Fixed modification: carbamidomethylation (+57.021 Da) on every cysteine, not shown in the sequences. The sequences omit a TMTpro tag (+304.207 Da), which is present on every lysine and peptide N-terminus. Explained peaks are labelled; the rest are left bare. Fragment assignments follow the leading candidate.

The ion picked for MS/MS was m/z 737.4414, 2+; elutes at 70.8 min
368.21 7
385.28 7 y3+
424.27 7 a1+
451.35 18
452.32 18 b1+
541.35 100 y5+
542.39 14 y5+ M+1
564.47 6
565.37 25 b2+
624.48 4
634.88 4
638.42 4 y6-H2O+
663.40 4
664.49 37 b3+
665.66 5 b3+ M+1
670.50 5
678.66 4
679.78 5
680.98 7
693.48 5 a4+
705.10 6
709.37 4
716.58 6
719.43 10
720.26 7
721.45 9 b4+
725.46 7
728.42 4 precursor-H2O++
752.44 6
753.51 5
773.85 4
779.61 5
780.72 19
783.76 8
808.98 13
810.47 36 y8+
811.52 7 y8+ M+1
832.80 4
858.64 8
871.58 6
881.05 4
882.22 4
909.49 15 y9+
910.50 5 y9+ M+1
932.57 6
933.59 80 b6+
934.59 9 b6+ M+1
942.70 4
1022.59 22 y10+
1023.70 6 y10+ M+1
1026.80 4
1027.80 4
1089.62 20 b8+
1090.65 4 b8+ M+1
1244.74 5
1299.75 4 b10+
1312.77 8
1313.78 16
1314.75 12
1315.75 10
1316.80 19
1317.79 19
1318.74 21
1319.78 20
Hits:
* FLVGPDGVPLR (near certain)
Mods: only the fixed ones; Bond coverage: 7 of 10; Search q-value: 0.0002; Source protein: Glutathione peroxidase 1 (GPX1, P07203); Residues: 167-177

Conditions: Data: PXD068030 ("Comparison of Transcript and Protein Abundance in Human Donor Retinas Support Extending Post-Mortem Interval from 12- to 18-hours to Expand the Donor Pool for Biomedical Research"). The sample was taken from Homo sapiens. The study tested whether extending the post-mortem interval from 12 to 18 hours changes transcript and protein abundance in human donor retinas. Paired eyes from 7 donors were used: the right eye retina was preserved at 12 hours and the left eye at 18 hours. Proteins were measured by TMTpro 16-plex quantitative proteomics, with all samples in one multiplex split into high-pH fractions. The protease here was trypsin. Which instrument and fragmentation? Orbitrap Eclipse and CID. Fragment tolerance: 0.5 m/z.